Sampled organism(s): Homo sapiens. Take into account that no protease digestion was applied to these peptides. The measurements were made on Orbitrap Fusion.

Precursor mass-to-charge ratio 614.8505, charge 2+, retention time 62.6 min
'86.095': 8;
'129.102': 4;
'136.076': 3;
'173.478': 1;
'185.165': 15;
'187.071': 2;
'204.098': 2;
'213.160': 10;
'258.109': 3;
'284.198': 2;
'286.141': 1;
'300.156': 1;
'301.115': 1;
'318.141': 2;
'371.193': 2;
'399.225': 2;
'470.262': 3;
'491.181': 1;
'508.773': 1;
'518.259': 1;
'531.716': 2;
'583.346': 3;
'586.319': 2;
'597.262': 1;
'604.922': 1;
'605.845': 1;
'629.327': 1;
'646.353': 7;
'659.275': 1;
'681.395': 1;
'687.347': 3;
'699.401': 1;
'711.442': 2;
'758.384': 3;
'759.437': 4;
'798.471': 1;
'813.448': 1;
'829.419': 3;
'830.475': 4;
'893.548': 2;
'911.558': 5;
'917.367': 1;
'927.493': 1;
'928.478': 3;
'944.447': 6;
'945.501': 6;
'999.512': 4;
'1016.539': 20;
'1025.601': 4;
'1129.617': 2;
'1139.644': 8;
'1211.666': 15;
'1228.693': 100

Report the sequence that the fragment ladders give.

From precursor m/z 614.8505 and charge 2+, the neutral mass comes to 1227.686 Da.

y-ion series, C-terminus onward, starting at 19.018 (water plus a proton):
y2 204.098: +185.080 = a gap that could be A + N, or G + Q
y3 318.141: +114.043 = N
y5 518.259: +200.118 = a gap that could be L/I + S, or T + V
y6 646.353: +128.094 = K
y7 759.437: +113.084 = L/I
y8 830.475: +71.038 = A
y9 945.501: +115.026 = D
y10 1016.539: +71.038 = A
y11 1129.617: +113.078 = L/I
From the last y ion up to MH+: 99.08 = V

Take a proton (1.007) as the start and read the b series from the N-terminus:
b2 213.160: +212.153 = a gap that could be L/I + V
b3 284.198: +71.038 = A
b4 399.225: +115.027 = D
b5 470.262: +71.037 = A
b6 583.346: +113.084 = L/I
b7 711.442: +128.096 = K
b8 798.471: +87.029 = S
b9 911.558: +113.087 = L/I
b10 1025.601: +114.043 = N
b11 1139.644: +114.043 = N
From the end of the b ladder to the whole peptide (MH+, less water): 71.04 = A

The sequence assigned to this spectrum is VLADALKSINNA, and its computed mass is 1227.682 Da. The masses do not tell L from I, so that choice is not read from the ladders.

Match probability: 99%
Marked peaks: 204.098: y_2, 318.141: y_3, 518.259: y_5, 646.353: y_6, 759.437: y_7, 830.475: y_8, 945.501: y_9, 1016.539: y_10, 508.773: y_10^2, 1129.617: y_11, 213.160: b_2, 284.198: b_3, 399.225: b_4, 470.262: b_5, 583.346: b_6, 711.442: b_7, 798.471: b_8, 911.558: b_9, 1025.601: b_10, 1139.644: b_11, 187.071: y_2-NH3, 301.115: y_3-NH3, 629.327: y_6-NH3, 813.448: y_8-NH3, 927.493: y_9-H2O, 928.478: y_9-NH3, 999.512: y_10-NH3, 893.548: b_9-H2O, 185.165: a_2, 605.845: p-H2O^2, 1228.693: p, 258.109: internal ADA, 300.156: internal LAD, 371.193: internal LADA, 86.095: imm L/I